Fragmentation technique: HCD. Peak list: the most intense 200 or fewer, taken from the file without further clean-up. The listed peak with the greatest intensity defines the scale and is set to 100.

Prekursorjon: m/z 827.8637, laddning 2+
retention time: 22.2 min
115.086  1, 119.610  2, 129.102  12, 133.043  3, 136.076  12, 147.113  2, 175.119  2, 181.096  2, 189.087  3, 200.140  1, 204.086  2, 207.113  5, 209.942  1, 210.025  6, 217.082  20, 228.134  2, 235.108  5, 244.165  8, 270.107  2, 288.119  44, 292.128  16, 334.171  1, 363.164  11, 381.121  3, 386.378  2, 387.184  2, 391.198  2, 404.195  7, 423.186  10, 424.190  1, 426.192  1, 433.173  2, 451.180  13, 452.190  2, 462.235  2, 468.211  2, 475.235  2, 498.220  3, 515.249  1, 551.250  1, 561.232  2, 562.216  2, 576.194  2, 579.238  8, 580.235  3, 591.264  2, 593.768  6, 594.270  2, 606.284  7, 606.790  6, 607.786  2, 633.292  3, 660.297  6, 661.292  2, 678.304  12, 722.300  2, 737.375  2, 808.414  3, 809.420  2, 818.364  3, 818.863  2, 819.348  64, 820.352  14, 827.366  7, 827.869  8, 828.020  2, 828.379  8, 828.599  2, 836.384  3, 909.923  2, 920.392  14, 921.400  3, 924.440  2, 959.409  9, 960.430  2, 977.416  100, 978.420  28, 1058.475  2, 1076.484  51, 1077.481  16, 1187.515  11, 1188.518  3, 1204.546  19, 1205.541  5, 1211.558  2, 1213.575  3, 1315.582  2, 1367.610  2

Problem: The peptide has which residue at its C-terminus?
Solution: That is asparagine (N).

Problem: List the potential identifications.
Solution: SEAYQVGTPCSACPKN, 0.99

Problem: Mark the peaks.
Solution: y7 722.300; y8 +P 819.348; y9 +T 920.392; y10 +G 977.416; y11 +V 1076.484; y12 +Q 1204.546; y13 +Y 1367.610; b2 +SE 217.082; b3 +A 288.119; b4 +Y 451.180; b5 +Q 579.238; b6 +V 678.304; b8 +GT 836.384; y9-NH3^2 452.190; y10-H2O 959.409; y11-H2O 1058.475; y12-NH3 1187.515; y12-H2O^2 593.768; b3-H2O 270.107; b4-H2O 433.173; b5-H2O 561.232; b5-NH3 562.216; b6-H2O 660.297; b6-NH3 661.292; b8-H2O 818.364; a2 189.087; a4 423.186; internal QV-CO 200.140; internal AY-CO 207.113; internal QV 228.134; internal AY 235.108; internal YQ 292.128; internal AYQ 363.164; internal YQV 391.198; internal AYQV 462.235; Y immonium 136.076; a4 M+1 424.190; b5 M+1 580.235; y12-H2O^2 M+1 594.270; y8 M+1 820.352; y9 M+1 921.400; y10 M+1 978.420; y11 M+1 1077.481; y12-NH3 M+1 1188.518; y12 M+1 1205.541

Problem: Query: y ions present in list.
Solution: y7, y8, y9, y10, y11, y12 and y13.

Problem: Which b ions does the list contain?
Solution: b2, b3, b4, b5, b6 and b8.

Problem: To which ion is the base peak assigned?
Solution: At m/z 977.416: y10, corresponding to the last 10 residues (GTPCSACPKN), charge 1+.